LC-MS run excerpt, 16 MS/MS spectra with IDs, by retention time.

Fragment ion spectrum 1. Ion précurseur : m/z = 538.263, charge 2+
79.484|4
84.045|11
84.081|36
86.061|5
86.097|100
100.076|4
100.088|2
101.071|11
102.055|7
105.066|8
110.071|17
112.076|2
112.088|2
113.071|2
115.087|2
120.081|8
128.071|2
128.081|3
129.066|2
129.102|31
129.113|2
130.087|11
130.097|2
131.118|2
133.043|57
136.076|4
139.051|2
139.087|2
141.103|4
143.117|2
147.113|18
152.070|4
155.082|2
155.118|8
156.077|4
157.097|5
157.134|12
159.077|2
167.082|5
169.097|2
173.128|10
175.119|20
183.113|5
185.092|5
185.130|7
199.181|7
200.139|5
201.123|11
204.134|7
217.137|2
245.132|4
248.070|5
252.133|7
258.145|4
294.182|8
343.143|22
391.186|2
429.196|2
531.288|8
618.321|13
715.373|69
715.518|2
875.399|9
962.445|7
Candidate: LSC(cam)PSGGLER
Probability correct: 99%
Intensity explained: 58% | Backbone bonds with an ion: 6 of 9 | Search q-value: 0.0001 | Order taken from the database: G6-E9
Identified fragments:
86.10 → Imm-L/I
715.37 → y7+
133.04 → Imm-C(cam)
343.14 → b3-H2O+
175.12 → y1+
618.32 → y6+
201.12 → b2+
84.05 → Imm-E-H2O
173.13 → a2+
875.40 → y8+
531.29 → y5+
102.06 → Imm-E
962.45 → y9+
157.10 → internal-PS-CO
248.07 → internal-SC(cam)
185.09 → internal-PS
167.08 → internal-PS-H2O
183.11 → b2-H2O+
112.09 → Imm-R-NH3
429.20 → y8-H2O++
129.11 → Imm-R

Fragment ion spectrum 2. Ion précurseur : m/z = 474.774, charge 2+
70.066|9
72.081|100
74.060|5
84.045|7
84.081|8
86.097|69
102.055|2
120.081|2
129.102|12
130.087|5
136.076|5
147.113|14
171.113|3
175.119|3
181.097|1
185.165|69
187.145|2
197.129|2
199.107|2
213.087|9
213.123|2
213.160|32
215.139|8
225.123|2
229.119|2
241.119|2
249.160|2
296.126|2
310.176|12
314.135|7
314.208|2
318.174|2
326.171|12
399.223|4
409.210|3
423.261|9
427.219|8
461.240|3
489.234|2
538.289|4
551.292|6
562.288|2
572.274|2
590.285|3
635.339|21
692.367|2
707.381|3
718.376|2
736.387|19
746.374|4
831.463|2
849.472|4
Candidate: VLTPDLYK
Probability correct: 99%
Intensity explained: 89% | Backbone bonds with an ion: 7 of 7 | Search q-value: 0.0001 | Order taken from the database: none
Identified fragments:
72.08 → Imm-V
86.10 → Imm-L/I
185.17 → a2+
213.16 → b2+
635.34 → y5+
736.39 → y6+
147.11 → y1+
310.18 → y2+
326.17 → internal-PDL
129.10 → y1-H2O+
423.26 → y3+
213.09 → internal-PD
70.07 → Imm-P
84.08 → Imm-K-NH3
215.14 → internal-LT
427.22 → internal-LTPD
314.14 → internal-TPD
74.06 → Imm-T
130.09 → y1-NH3+
136.08 → Imm-Y
849.47 → y7+
538.29 → y4+
171.11 → internal-TP-CO
718.38 → y6-H2O+
489.23 → internal-PDLY
314.21 → b3+
831.46 → y7-H2O+
229.12 → internal-DL
197.13 → internal-LT-H2O
318.17 → y5++
296.13 → internal-TPD-H2O
199.11 → internal-TP
187.15 → internal-LT-CO
181.10 → internal-TP-H2O

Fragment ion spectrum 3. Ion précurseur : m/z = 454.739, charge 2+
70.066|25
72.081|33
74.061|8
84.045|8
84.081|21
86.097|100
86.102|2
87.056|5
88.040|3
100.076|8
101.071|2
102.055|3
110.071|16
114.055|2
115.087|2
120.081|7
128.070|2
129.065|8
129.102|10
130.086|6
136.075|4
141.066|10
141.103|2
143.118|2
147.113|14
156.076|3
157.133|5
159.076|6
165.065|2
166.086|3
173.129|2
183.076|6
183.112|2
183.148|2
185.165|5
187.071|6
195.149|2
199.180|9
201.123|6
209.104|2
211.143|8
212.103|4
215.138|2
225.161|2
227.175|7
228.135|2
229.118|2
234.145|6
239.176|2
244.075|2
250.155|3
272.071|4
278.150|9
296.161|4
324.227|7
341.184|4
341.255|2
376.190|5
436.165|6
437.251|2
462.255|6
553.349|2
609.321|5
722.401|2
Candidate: ADLFDLSK
Probability correct: 99%
Intensity explained: 43% | Backbone bonds with an ion: 5 of 7 | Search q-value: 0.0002 | Order taken from the database: A1-D2, D5-L6
Identified fragments:
86.10 → Imm-L/I
84.08 → Imm-K-NH3
147.11 → y1+
129.10 → y1-H2O+
120.08 → Imm-F
159.08 → a2+
130.09 → y1-NH3+
462.26 → y4+
234.15 → y2+
187.07 → b2+
609.32 → y5+
296.16 → y5-H2O++
88.04 → Imm-D
722.40 → y6+

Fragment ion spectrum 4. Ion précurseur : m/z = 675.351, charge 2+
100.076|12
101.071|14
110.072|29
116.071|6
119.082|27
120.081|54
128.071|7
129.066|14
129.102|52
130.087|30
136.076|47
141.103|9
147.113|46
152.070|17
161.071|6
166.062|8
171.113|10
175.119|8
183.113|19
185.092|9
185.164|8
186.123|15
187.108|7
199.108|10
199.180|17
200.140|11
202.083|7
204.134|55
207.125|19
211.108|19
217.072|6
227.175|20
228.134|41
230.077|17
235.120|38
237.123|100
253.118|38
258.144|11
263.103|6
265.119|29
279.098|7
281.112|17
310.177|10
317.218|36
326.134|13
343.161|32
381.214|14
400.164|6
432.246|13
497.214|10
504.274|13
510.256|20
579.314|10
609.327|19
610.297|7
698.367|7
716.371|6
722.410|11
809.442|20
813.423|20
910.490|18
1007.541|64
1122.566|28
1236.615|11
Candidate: INDPTSLVEAYK
Probability correct: 99%
Intensity explained: 40% | Backbone bonds with an ion: 11 of 11 | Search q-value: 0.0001 | Order taken from the database: none
Identified fragments:
1007.54 → y9+
129.10 → y1-H2O+
136.08 → Imm-Y
147.11 → y1+
228.13 → b2+
343.16 → b3+
130.09 → y1-NH3+
1122.57 → y10+
809.44 → y7+
510.26 → y4+
211.11 → b2-NH3+
609.33 → y5+
910.49 → y8+
381.21 → y3+
326.13 → b3-NH3+
504.27 → y9++
200.14 → a2+
1236.62 → y11+
722.41 → y6+
310.18 → y2+
610.30 → y11-NH3++

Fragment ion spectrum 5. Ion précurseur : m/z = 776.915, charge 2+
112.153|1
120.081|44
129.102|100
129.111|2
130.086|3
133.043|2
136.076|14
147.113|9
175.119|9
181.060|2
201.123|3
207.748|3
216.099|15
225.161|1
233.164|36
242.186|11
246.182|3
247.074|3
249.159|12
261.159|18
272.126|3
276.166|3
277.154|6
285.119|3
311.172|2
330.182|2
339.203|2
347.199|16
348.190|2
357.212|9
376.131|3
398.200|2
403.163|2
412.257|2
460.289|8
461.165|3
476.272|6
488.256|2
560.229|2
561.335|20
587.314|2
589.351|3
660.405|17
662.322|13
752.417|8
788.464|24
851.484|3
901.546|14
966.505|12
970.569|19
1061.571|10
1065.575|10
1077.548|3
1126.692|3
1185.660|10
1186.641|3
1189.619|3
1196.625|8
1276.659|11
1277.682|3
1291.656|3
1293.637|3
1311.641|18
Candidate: LKDMVDVYLETVK
Probability correct: 99%
Intensity explained: 39% | Backbone bonds with an ion: 10 of 12 | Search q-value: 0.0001 | Order taken from the database: L1-K2, E10-T11
Identified fragments:
129.10 → y1-H2O+
1311.64 → y11+
136.08 → Imm-Y
966.51 → y8+
242.19 → b2+
1065.58 → y9+
147.11 → y1+
357.21 → b3+
752.42 → y6+
1196.63 → y10+
476.27 → y4+
130.09 → y1-NH3+
851.48 → y7+
246.18 → y2+
589.35 → y5+
1293.64 → y11-H2O+
1077.55 → b9+
587.31 → b5+
339.20 → b3-H2O+
488.26 → b4+
225.16 → b2-NH3+

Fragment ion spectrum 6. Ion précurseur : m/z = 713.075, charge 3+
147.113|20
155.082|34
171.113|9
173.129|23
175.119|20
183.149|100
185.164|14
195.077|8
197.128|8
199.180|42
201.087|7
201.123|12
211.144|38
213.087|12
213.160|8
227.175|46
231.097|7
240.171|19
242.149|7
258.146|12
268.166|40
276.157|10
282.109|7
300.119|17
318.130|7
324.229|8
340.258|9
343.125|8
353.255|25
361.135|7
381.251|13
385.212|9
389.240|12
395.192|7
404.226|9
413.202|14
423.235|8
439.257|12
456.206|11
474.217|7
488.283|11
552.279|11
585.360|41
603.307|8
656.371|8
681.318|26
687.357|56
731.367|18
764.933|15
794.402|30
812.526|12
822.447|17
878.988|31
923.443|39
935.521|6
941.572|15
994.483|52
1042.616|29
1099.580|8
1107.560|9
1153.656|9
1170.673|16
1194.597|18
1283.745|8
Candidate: IGPILDSGTLQTEVKPVLEK
Probability correct: 99%
Intensity explained: 32% | Backbone bonds with an ion: 13 of 19 | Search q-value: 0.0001 | Order taken from the database: I1-G2, S7-L10, V14-K15, P16-V17
Identified fragments:
585.36 → y5+
268.17 → b3+
878.99 → y16++
1042.62 → y9+
353.26 → a4+
147.11 → y1+
240.17 → a3+
822.45 → y15++
1170.67 → y10+
941.57 → y8+
764.93 → y14++
381.25 → b4+
439.26 → internal-PILD
389.24 → y3+
812.53 → y7+
258.15 → y2-H2O+
276.16 → y2+
171.11 → b2+
1153.66 → y10-NH3+
324.23 → internal-PIL
656.37 → y18+++
361.14 → internal-DSGT
Probable second peptide in the scan: ETSLAEIEETFR, 2+, precursor 712.85. Ions: y1+ 175.12, b2+ 231.10, b3+ 318.13, y3+ 423.24, y4+ 552.28, y5+ 681.32, y6+ 794.40, y7+ 923.44, y8+ 994.48, y10+ 1194.60

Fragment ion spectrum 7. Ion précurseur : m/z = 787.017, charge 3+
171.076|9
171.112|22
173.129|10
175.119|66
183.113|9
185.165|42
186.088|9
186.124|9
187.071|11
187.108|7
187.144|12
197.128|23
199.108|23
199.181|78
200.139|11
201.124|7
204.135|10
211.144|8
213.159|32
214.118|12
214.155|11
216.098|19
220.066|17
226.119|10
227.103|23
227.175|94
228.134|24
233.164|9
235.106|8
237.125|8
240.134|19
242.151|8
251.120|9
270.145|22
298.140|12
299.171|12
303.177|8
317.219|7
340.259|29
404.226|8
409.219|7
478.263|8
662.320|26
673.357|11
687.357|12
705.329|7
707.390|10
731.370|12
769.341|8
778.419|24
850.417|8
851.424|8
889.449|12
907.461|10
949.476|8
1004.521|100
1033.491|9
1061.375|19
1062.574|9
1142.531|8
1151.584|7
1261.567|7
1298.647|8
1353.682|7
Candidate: LC(cam)GGDDDAAGEFFPEAAQVAYR
Probability correct: 90%
Intensity explained: 26% | Backbone bonds with an ion: 8 of 21 | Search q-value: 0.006 | Order taken from the database: L1-E11, A17-V19, A20-Y21
Identified fragments:
1004.52 → y9+
175.12 → y1+
778.42 → y7+
1061.38 → b11+
889.45 → y8-H2O+
298.14 → internal-PEA
299.17 → internal-AQV
707.39 → y6+
907.46 → y8+
1298.65 → y11+
1151.58 → y10+
409.22 → y3+

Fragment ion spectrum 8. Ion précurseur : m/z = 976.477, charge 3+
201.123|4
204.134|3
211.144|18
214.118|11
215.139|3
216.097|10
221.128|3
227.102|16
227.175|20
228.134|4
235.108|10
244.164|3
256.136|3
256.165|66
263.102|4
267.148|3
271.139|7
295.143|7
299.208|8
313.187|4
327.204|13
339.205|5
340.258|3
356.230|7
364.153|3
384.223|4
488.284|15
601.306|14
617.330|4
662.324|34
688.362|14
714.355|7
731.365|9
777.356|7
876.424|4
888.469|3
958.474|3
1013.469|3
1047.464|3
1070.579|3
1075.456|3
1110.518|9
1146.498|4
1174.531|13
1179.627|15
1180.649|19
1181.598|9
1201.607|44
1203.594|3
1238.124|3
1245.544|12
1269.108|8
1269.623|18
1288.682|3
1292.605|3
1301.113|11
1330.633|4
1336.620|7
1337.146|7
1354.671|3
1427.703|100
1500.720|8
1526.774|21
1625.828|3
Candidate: AALAGGTTM(ox)IM(ox)DHVVPEPESSLAEALER
Probability correct: 90%
Intensity explained: 57% | Backbone bonds with an ion: 11 of 27 | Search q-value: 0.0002 | Order taken from the database: A1-L3, G6-H13, P16-E17, P18-S20, S21-L22, A25-R28
Identified fragments:
1427.70 → y13+
256.17 → b3+
1201.61 → y11+
1526.77 → y14+
227.10 → internal-PE
488.28 → y4+
601.31 → y11++
688.36 → y6+
327.20 → b4+
1301.11 → y24++
216.10 → internal-GGT
299.21 → a4+
1500.72 → b15+
1269.11 → y24-CH4SO++
1336.62 → y25++
356.23 → a5+
714.36 → y13++
617.33 → y5+
201.12 → internal-SL
384.22 → b5+
313.19 → internal-ALAG
1292.61 → y24-NH3++
958.47 → y9-NH3+
888.47 → y8+
1625.83 → y15+

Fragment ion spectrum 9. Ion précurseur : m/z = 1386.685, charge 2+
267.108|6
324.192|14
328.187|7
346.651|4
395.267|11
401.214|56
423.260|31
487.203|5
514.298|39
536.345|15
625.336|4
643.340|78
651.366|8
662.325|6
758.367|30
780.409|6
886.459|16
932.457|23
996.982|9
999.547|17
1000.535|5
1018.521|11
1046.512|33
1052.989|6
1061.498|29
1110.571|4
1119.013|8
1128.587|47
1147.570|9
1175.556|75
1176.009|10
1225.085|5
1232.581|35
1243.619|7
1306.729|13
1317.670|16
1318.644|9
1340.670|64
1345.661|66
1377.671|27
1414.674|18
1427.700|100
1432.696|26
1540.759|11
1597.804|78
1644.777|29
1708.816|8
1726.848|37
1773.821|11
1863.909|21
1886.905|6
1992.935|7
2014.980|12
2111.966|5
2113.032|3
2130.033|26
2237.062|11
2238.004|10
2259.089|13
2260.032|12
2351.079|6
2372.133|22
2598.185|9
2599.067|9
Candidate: (pyro)-QLVVLDEEHEGISPDELKDELPER
Probability correct: 99%
Intensity explained: 90% | Backbone bonds with an ion: 19 of 23 | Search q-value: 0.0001 | Order taken from the database: Q1-V3, P22-R24
Identified fragments:
1427.70 → y12+
1597.80 → y14+
643.34 → y5+
1175.56 → b10+
1345.66 → b12+
1340.67 → y11+
401.21 → y3+
1128.59 → y9+
514.30 → y4+
1726.85 → y15+
1232.58 → b11+
1046.51 → b9+
423.26 → b4+
758.37 → y6+
1061.50 → y18++
1644.78 → b15+
1377.67 → parent-H2O++
2130.03 → b19+
1432.70 → b13+
932.46 → y16++
2372.13 → b21+
1863.91 → y16+
1414.67 → b13-H2O+
999.55 → y8+
1317.67 → a12+
886.46 → y7+
536.35 → b5+
324.19 → b3+
2259.09 → b20+
2014.98 → b18+
395.27 → a4+
1018.52 → a9+
1773.82 → b16+
996.98 → y17++
1119.01 → y19++
651.37 → b6+
1992.94 → y17+
328.19 → internal-VLD
1243.62 → y10+
1052.99 → y18-NH3++
780.41 → b7+
267.11 → internal-EH
1886.91 → b17+
1225.09 → y21++
487.20 → internal-LDEE
1110.57 → y9-H2O+
625.34 → y5-H2O+

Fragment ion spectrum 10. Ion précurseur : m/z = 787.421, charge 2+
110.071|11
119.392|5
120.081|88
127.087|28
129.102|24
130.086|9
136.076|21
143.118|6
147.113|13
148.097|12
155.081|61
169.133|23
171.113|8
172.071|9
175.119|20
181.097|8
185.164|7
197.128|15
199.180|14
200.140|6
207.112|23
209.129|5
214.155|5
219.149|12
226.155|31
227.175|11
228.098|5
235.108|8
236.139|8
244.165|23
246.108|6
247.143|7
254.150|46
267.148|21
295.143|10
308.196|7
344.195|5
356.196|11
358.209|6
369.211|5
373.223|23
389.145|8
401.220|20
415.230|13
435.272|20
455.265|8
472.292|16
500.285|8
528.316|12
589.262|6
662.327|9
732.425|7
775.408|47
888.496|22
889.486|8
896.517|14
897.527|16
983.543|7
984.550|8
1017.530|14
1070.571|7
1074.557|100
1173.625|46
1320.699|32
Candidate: GPVFVGELPQDFLR
Probability correct: 99%
Intensity explained: 62% | Backbone bonds with an ion: 9 of 13 | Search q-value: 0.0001 | Order taken from the database: G1-P2, P9-D11, F12-L13
Identified fragments:
1074.56 → y9+
120.08 → Imm-F
155.08 → b2+
775.41 → y6+
254.15 → b3+
1173.63 → y10+
1320.70 → y11+
226.16 → a3+
127.09 → a2+
169.13 → internal-PV-CO
373.22 → a4+
888.50 → y7+
435.27 → y3+
401.22 → b4+
175.12 → y1+
472.29 → a5+
197.13 → internal-PV
1017.53 → y8+
219.15 → internal-VF-CO
500.29 → b5+
236.14 → b3-H2O+
247.14 → internal-VF
344.20 → internal-PVF

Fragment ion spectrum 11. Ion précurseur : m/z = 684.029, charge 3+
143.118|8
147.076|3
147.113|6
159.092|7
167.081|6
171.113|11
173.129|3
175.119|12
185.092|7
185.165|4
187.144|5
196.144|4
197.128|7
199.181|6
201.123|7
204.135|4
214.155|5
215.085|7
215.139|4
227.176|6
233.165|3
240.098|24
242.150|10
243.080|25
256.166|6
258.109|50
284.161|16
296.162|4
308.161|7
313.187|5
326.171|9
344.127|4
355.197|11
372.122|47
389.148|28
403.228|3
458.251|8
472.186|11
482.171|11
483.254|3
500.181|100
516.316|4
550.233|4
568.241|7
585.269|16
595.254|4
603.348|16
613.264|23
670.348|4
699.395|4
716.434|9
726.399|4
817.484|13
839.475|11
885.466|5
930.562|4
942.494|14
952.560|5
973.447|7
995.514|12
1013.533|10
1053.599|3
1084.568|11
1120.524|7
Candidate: TPFAAHGYGAFLTLSILDR
Probability correct: 90%
Intensity explained: 13% | Backbone bonds with an ion: 8 of 18 | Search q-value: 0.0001 | Order taken from the database: T1-A10, L17-D18
Identified fragments:
603.35 → y5+
817.48 → y7+
175.12 → y1+
171.11 → a2+
716.43 → y6+
973.45 → b10+
1120.52 → b11+
930.56 → y8+
516.32 → y4+
699.40 → y6-NH3+
403.23 → y3+

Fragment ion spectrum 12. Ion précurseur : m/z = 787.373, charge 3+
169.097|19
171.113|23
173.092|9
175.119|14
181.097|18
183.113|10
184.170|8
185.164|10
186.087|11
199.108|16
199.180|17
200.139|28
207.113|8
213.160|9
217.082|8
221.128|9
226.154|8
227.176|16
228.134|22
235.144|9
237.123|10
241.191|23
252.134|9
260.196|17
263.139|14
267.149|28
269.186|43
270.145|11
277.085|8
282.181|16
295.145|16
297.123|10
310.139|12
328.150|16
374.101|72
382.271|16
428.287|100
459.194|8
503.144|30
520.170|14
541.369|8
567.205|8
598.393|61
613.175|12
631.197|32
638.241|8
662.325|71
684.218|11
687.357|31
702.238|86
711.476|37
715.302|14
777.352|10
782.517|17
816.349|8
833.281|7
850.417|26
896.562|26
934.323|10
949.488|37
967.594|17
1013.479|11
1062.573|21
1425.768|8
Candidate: QDMEQAMTPTEMANALGLPALK
Probability correct: 90%
Intensity explained: 26% | Backbone bonds with an ion: 9 of 21 | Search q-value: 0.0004 | Order taken from the database: Q1-T8, P9-M12, P19-A20, L21-K22
Identified fragments:
428.29 → y4+
598.39 → y6+
711.48 → y7+
896.56 → y9+
782.52 → y8+
967.59 → y10+
260.20 → y2+
328.15 → internal-PTE
282.18 → internal-LPA
310.14 → internal-PTE-H2O
541.37 → y5+
1425.77 → y14+
459.19 → internal-PTEM

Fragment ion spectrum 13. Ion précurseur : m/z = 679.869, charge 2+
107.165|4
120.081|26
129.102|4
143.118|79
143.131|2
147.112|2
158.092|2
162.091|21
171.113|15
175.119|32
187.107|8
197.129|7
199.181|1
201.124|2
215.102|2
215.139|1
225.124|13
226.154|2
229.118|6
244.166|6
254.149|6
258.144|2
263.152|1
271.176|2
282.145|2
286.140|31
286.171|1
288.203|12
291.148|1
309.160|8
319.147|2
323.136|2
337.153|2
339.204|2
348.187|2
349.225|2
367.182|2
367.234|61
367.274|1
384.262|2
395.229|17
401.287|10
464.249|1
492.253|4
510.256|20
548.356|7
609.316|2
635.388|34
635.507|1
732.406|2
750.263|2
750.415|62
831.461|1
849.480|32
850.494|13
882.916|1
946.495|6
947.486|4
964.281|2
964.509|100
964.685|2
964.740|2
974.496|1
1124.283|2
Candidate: (pyro)-QLGIDVDSFLLR
Probability correct: 99%
Intensity explained: 85% | Backbone bonds with an ion: 10 of 11 | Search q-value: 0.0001 | Order taken from the database: Q1-L2
Identified fragments:
964.51 → y8+
143.12 → internal-LG-CO
750.42 → y6+
367.23 → a4+
635.39 → y5+
175.12 → y1+
849.48 → y7+
286.14 → internal-GID
120.08 → Imm-F
510.26 → b5+
395.23 → b4+
171.11 → internal-LG
225.12 → b2+
288.20 → y2+
401.29 → y3+
187.11 → internal-DV-CO
197.13 → a2+
548.36 → y4+
946.50 → y8-H2O+
254.15 → a3+
229.12 → internal-ID
947.49 → y8-NH3+
201.12 → internal-ID-CO
282.15 → b3+
158.09 → y1-NH3+
215.10 → internal-DV
384.26 → y3-NH3+
732.41 → y6-H2O+
271.18 → y2-NH3+

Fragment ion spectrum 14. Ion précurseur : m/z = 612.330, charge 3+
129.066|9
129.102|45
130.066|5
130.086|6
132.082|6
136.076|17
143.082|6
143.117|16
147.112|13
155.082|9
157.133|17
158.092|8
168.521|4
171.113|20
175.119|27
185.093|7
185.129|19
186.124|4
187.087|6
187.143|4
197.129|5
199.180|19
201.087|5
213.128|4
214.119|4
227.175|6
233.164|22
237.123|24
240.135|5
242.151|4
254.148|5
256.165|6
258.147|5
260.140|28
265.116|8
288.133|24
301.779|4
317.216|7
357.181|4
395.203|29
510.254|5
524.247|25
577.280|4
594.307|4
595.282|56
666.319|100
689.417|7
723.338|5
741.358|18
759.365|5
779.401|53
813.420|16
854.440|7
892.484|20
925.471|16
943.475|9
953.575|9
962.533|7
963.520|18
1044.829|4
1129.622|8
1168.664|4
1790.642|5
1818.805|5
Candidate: TWEALGTLALLAAEGYR
Probability correct: 99%
Intensity explained: 65% | Backbone bonds with an ion: 10 of 16 | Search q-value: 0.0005 | Order taken from the database: T1-W2, E3-T7, G15-Y16
Identified fragments:
666.32 → y6+
595.28 → y5+
779.40 → y7+
395.20 → y3+
260.14 → a2+
175.12 → y1+
524.25 → y4+
288.13 → b2+
171.11 → internal-LG
892.48 → y8+
185.13 → internal-AL
199.18 → internal-LL-CO
741.36 → b7-H2O+
963.52 → y9+
157.13 → internal-AL-CO
136.08 → Imm-Y
925.47 → b9-H2O+
143.12 → internal-LG-CO
158.09 → y1-NH3+
854.44 → b8-H2O+
143.08 → internal-AA
256.17 → internal-LAA
227.18 → internal-LL
759.37 → b7+
201.09 → internal-EA
242.15 → internal-ALG

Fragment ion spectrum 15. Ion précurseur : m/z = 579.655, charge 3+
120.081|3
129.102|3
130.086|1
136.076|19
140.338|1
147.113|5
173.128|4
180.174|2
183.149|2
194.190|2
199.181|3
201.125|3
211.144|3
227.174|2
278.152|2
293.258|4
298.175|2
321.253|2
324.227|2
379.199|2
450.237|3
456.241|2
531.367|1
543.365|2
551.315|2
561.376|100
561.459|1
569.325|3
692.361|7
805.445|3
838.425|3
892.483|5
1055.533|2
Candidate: ISASPLLYSLLEATMK
Probability correct: 99%
Intensity explained: 35% | Backbone bonds with an ion: 11 of 15 | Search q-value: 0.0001 | Order taken from the database: I1-S2, A3-P5, L11-E12
Identified fragments:
136.08 → Imm-Y
692.36 → y6+
892.48 → y8+
147.11 → y1+
173.13 → a2+
805.45 → y7+
201.13 → b2+
569.33 → b6+
450.24 → y4+
129.10 → y1-H2O+
1055.53 → y9+
379.20 → y3+
324.23 → internal-PLL
551.32 → b6-H2O+
456.24 → b5+
298.18 → internal-SPL
278.15 → y2+
130.09 → y1-NH3+

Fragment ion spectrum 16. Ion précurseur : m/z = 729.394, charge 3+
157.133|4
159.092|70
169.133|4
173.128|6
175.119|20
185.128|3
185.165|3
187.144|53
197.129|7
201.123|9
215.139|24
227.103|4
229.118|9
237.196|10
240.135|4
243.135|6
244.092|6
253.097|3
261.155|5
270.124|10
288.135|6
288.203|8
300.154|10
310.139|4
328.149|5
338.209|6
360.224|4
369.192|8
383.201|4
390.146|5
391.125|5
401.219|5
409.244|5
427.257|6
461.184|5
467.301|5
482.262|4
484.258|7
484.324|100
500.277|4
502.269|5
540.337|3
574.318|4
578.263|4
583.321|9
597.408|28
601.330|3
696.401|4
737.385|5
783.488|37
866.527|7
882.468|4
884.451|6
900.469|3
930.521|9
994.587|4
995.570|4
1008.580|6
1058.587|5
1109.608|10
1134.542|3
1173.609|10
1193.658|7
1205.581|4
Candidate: TLWTVLDAIDQM(ox)WLPVIR
Probability correct: 99%
Intensity explained: 77% | Backbone bonds with an ion: 12 of 17 | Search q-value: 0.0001 | Order taken from the database: T1-L2, L6-I9, P15-V16
Identified fragments:
484.32 → y4+
159.09 → Imm-W
187.14 → a2+
783.49 → y6+
597.41 → y5+
215.14 → b2+
175.12 → y1+
300.15 → internal-LDA
1173.61 → y9+
270.12 → internal-WT-H2O
1109.61 → y9-CH4SO+
930.52 → y7+
583.32 → b5-H2O+
201.12 → internal-TV
229.12 → internal-LD
288.20 → y2+
484.26 → b4-H2O+
866.53 → y7-CH4SO+
197.13 → b2-H2O+
288.14 → internal-WT
244.09 → internal-DQ
173.13 → internal-TV-CO
401.22 → b3+
391.13 → internal-DQM(ox)
502.27 → b4+
467.30 → y4-NH3+
1058.59 → y8+
157.13 → internal-AI-CO
994.59 → y8-CH4SO+
882.47 → b8-H2O+
696.40 → b6-H2O+
185.13 → internal-AI
601.33 → b5+

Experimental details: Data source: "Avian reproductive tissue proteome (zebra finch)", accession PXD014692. Organism of origin: Taeniopygia guttata. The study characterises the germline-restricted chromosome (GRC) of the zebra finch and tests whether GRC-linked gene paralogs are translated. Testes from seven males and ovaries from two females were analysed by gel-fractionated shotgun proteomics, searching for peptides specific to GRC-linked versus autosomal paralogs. Recorded for this sample: run type: fraction series; extract: RIPA buffer protein extract, SDS-PAGE in-gel tryptic digest. The protease used was trypsin. MS2 spectra: HCD, acquired on Q Exactive.